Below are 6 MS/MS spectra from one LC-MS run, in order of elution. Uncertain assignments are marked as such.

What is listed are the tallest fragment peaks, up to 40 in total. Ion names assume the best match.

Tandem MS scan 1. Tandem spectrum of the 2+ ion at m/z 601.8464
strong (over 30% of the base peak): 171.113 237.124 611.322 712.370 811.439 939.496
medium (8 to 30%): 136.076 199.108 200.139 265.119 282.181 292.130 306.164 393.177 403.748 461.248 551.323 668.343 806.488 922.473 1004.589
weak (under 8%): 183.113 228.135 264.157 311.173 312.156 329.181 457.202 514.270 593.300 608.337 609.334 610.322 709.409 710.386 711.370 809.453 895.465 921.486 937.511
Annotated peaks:
- 171.113: a2
- 199.108: b2
- 403.748: y8++
- 551.323: y11++
- 806.488: y8
- 1004.589: y10
Possible sequences:
1. TPPTPPSSIVAK[Label:13C(6)15N(2)] (low, 40%)
2. anything else (low, 60%)

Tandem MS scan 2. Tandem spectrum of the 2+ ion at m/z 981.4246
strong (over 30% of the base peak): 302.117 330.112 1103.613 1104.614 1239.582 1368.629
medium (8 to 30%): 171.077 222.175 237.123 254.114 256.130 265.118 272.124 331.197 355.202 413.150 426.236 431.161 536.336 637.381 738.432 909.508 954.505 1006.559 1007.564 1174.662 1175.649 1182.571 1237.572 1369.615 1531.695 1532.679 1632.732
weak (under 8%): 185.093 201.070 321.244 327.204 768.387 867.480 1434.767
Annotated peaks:
- 222.175: y2
- 237.123: int. TY-CO
- 265.118: int. TY
- 302.117: a2
- 321.244: y3
- 330.112: b2
- 413.150: b3-H2O
- 431.161: b3
- 536.336: y5
- 637.381: y6
- 738.432: y7
- 867.480: y8
- 954.505: y9
- 1182.571: y10
- 1239.582: y11
- 1368.629: y12
- 1531.695: y13
- 1632.732: y14
Possible sequences:
1. TC[+125.0477]TYEGC[+125.0477]SETTSQVAK[+4.0251] (fairly high, 90%)
Species: Homo sapiens

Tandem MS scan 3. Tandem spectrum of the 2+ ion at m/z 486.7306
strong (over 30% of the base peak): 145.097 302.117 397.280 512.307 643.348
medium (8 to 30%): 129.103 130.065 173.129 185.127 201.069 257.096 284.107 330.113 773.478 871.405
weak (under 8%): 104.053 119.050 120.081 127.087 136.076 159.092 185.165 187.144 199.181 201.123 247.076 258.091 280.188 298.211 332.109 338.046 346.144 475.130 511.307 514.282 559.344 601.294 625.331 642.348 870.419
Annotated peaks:
- 104.053: imm M
- 185.127: y1
- 247.076: int. MD
- 298.211: y2
- 302.117: a2
- 330.113: b2
- 346.144: int. MDV
- 397.280: y3
- 475.130: int. C[+125.0477]MD
- 512.307: y4
- 625.331: y5-H2O
- 643.348: y5
- 871.405: y6
Possible sequences:
1. TC[+125.0477]MDVLR[+10.0083] (fairly high, 90%)
Species: Homo sapiens

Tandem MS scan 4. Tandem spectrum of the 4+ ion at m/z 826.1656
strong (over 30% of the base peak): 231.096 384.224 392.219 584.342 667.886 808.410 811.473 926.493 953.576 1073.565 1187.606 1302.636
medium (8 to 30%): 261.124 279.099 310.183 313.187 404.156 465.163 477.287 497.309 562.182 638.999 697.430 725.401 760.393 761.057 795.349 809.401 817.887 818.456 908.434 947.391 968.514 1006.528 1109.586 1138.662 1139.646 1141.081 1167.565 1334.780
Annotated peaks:
- 231.096: b2
- 310.183: y2
- 477.287: y8++
- 667.886: y12++
- 725.401: y13++
- 761.057: y21+++
- 795.349: b7
- 818.456: y15++
- 908.434: b8
- 953.576: y8
- 968.514: y18++
- 1138.662: y10
- 1141.081: y21++
- 1334.780: y12
Possible sequences:
1. TEFTQGMILPTM[Oxidation]NGESVDPVGQPALK[Label:2H(4)]TEER[Label:13C(6)] (fairly high, 90%)
Calculated monoisotopic mass: 3300.6251 Da | Species: Homo sapiens

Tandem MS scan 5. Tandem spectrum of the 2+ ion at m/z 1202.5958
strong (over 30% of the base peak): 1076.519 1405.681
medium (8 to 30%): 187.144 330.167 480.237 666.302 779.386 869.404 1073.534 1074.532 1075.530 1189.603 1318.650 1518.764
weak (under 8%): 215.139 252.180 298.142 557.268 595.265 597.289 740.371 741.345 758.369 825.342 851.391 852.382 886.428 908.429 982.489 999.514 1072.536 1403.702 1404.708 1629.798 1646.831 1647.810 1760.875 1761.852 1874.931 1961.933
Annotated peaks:
- 187.144: a2
- 215.139: b2
- 252.180: y2
- 298.142: int. PAE
- 330.167: b3
- 480.237: y3
- 595.265: y4
- 597.289: int. PAELAD
- 666.302: y5
- 741.345: b7-NH3
- 758.369: b7
- 779.386: y6
- 869.404: b8-NH3
- 886.428: b8
- 908.429: y7
- 982.489: b9-NH3
- 999.514: b9
- 1076.519: y9
- 1189.603: y10
- 1318.650: y11
- 1405.681: y12
- 1518.764: y13
- 1629.798: y14-NH3
- 1646.831: y14
- 1760.875: y15
- 1961.933: y17
Possible sequences:
1. TLDLSNNQLSEIPAELADC[+125.0477]PK[+8.0142] (fairly high, 90%)
Species: Homo sapiens

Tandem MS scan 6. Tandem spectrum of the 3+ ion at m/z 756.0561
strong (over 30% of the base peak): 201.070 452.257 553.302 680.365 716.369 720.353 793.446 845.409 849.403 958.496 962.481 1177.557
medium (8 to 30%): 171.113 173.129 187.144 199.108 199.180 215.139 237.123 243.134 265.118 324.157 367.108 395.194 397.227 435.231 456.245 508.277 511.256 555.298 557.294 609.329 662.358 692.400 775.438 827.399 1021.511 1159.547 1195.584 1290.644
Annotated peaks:
- 171.113: a2
- 199.108: b2
- 215.139: int. LE-CO
- 237.123: int. YT-CO
- 243.134: int. LE
- 265.118: int. YT
- 324.157: int. PPE
- 395.194: int. PPEA
- 435.231: y4-NH3
- 452.257: y4
- 508.277: int. PPEAI
- 553.302: y5
- 609.329: b6
- 662.358: b7-H2O
- 680.365: b7
- 716.369: y6
- 775.438: b8-H2O
- 793.446: b8
- 827.399: y7-H2O
- 845.409: y7
- 958.496: y8
- 1021.511: b9
- 1177.557: b11-H2O
- 1195.584: b11
- 1290.644: b12-H2O
Possible sequences:
1. TPPEAIALC[+125.0477]SSLLEYTPSSR[+6.0201] (fairly high, 90%)
Species: Homo sapiens

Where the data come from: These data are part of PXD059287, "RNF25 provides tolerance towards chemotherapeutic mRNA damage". Derived from Homo sapiens. Conditions of this sample: strain: HAP1; material: cells; dose: 5 µM; time: 4 hours; extract: diGly (ubiquitin remnant) peptide enrichment. The digestion used trypsin. Acquisition: HCD on Q Exactive Plus.